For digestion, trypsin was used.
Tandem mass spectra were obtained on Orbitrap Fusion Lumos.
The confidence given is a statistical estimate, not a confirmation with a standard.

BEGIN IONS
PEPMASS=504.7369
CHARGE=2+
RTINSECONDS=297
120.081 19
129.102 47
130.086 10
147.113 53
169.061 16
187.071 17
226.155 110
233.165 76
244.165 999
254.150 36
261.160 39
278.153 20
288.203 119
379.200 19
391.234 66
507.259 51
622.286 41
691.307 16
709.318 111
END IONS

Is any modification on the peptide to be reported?
No modification to report.

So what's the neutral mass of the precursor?
It comes to 1007.459 Da, via (m/z − 1.00728) × 2.

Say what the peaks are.
| m/z | ion |
|---|---|
| 147.113 | y1 |
| 278.153 | y2 |
| 379.200 | y3 |
| 507.259 | y5 |
| 622.286 | y6 |
| 709.318 | y7 |
| 187.071 | b2 |
| 129.102 | y1-H2O |
| 130.086 | y1-NH3 |
| 691.307 | y7-H2O |
| 169.061 | b2-H2O |

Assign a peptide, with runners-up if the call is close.
EGISDGATMK
Conf.: confident, 99%

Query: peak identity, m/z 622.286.
The ion y6 accounts for m/z 622.286: the last 6 residues (DGATMK), charge 1+.

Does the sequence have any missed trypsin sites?
The peptide contains none.